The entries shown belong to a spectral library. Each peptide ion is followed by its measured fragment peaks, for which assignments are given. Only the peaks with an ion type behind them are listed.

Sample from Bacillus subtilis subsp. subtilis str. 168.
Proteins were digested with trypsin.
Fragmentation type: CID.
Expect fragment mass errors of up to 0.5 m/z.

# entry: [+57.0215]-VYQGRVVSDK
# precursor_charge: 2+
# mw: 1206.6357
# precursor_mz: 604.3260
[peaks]
262.4 | 9 (y2) / 292.1 | 73 (a2) / 320.1 | 13 (b2) / 349.2 | 29 (y3) / 430.3 | 9 (b3-H2O or y4-H2O)
448.1 | 17 (y4 or b3) / 526.5 | 43 (y9++) / 547.2 | 10 (y5) / 595.5 | 89 (p-H2O++) / 661.5 | 17 (b5)
742.5 | 32 (b6-H2O or y7-H2O) / 760.4 | 70 (y7) / 761.5 | 25 (y7 isotope) / 859.6 | 92 (b7) / 860.6 | 21 (b7 isotope)
870.5 | 17 (y8-H2O) / 888.6 | 100 (y8) / 889.5 | 36 (y8 isotope) / 946.7 | 26 (b8) / 947.6 | 11 (b8 isotope)
1051.6 | 44 (y9) / 1052.7 | 15 (y9 isotope) / 1061.6 | 62 (b9) / 1062.6 | 26 (b9 isotope)
//
Assignment confidence: 90%